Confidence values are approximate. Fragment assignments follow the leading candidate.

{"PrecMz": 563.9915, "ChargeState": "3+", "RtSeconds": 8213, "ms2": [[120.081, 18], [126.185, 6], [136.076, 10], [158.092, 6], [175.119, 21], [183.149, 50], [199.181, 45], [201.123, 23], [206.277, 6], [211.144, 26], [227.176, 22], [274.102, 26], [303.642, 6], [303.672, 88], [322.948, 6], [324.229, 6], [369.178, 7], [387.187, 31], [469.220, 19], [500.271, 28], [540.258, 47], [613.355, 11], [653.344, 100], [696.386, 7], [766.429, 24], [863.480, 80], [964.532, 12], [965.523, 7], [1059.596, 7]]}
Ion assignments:
| m/z | ion |
|---|---|
| 175.119 | y1+ |
| 469.220 | y3+ |
| 540.258 | y4+ |
| 653.344 | y5+ |
| 766.429 | y6+ |
| 863.480 | y7+ |
| 964.532 | y8+ |
| 227.176 | b2+ |
| 500.271 | b5+ |
| 613.355 | b6+ |
| 158.092 | y1-NH3+ |
| 1059.596 | y9-H2O+ |
| 199.181 | a2+ |
| 183.149 | int(PI-CO) |
| 201.123 | int(LS) |
| 211.144 | int(PI) |
| 274.102 | int(SAD) |
| 324.229 | int(PIL) |
| 387.187 | int(LSAD) |
| 136.076 | immonium Y |
Match: ILSADILTPILAYMR
Chance of being right: 0.99
Formula: C78H132N18O21S
Mass error: -0.5 ppm
Explained intensity: 80%
Cleavages seen: 10 of 14
Protein match: Anthranilate synthase component 1 (trpE, A0AAX1K1B5)
Protein positions: 5-19
Measured neutral mass: 1688.953 Da
Order taken from the database: S3-D5, Y13-M14

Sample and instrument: Sample species: Streptococcus mutans serotype C. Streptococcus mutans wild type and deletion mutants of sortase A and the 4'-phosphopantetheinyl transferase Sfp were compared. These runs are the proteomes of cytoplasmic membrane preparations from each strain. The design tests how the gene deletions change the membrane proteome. Experimental condition: material: cytoplasmic membrane; medium: Terleckyj defined medium; genotype: wild type. Digestion protease: trypsin. For these measurements the instrument was Q Exactive HF.